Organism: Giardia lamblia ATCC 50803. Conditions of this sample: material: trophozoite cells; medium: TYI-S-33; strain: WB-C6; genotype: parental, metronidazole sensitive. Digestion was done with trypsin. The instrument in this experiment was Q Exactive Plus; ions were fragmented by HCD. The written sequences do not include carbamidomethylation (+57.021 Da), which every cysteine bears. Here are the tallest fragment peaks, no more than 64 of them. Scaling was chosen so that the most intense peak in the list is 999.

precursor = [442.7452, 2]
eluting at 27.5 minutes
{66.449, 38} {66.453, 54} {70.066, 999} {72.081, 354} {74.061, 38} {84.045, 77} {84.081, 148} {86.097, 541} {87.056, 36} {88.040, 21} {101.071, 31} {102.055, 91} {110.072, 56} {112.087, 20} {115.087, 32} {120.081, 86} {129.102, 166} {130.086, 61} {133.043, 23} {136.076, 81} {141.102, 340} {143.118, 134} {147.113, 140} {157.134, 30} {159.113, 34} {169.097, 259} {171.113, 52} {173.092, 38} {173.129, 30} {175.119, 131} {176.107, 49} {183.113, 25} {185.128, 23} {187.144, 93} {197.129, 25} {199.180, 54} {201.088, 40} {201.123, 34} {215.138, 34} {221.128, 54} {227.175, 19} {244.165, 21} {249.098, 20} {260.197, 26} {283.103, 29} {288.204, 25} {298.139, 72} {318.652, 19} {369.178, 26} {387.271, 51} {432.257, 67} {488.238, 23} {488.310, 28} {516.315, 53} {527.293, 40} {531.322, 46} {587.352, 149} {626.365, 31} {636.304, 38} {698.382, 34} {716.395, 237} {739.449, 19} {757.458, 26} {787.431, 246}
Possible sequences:
  PAEAEVLR - very strong, 99%
Modifications: none; Formula: C38H65N11O13; Theoretical neutral mass: 883.4763 Da; Precursor error: -0.5 ppm; Share of listed intensity explained: 64%; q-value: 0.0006; Source protein: Pyruvate-flavodoxin oxidoreductase (GL50803_0017063, A8B852); Position in protein: 1168-1175; Protein's organism: Giardia intestinalis; Residues the ladder does not order: none
Assignments:
ion	m/z
Imm-P	70.066
Imm-V	72.081
Imm-E-H2O	84.045
Imm-L/I	86.097
Imm-E	102.055
Imm-R-NH3	112.087
a2	141.102
b2	169.097
internal AE-CO	173.092
y1	175.119
internal AE	201.088
y2	288.204
b3	298.139
b4	369.178
y3	387.271
y4	516.315
y5	587.352
y6-H2O	698.382
y6	716.395
y7	787.431